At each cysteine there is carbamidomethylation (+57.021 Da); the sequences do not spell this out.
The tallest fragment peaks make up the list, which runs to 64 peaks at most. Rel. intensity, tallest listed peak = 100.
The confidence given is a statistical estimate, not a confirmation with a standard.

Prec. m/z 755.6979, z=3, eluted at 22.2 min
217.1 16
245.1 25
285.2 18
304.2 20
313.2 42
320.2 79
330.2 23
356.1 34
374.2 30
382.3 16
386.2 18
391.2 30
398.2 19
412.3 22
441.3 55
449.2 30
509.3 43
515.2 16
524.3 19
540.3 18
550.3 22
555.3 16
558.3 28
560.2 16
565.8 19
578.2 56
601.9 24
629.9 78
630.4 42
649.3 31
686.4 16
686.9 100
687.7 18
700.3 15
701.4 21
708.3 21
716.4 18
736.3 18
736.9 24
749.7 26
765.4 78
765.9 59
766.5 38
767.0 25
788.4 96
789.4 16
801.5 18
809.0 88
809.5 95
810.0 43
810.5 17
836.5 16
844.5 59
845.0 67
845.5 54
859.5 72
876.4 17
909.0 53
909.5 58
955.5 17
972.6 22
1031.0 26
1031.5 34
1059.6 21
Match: GFDEEASGTLGAASLASFLHER
Posterior probability: 99%
Runners-up: -
Modifications: none
Calculated monoisotopic mass: 2264.0709 Da
Precursor error: +0.4 ppm
Species: Saccharomyces cerevisiae
Cleavage: one end was not made by the enzyme
Order not fixed by the main ion series: G1-F2, G8-T9, G11-A12, F18-L19, E21-R22
Peaks accounted for: {"304.2": "y2", "320.2": "b3", "441.3": "y3", "449.2": "b4", "550.3": "a5", "560.2": "b5-H2O", "565.8": "y10^2", "578.2": "b5", "629.9": "y12^2", "649.3": "b6", "686.4": "y13^2", "701.4": "y5", "708.3": "a7", "736.3": "b7", "736.9": "y14^2 or y21^3", "749.7": "p-H2O^3", "765.4": "y15^2", "788.4": "y6", "789.4": "y6 M+1", "809.0": "y16^2", "844.5": "y17^2", "859.5": "y7", "876.4": "b9-H2O", "909.0": "y18^2", "955.5": "y8-NH3", "972.6": "y8", "1031.0": "y20^2", "1059.6": "y9"}

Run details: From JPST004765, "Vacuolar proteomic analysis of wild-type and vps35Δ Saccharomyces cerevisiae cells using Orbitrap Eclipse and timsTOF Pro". The specimen is from Saccharomyces cerevisiae. Sample conditions: strain: BY4741; material: isolated vacuoles; genotype: vps35 deletion; time: stationary phase. Digestion enzyme: trypsin. Fragments were measured at unit resolution, so match them within 0.5 m/z.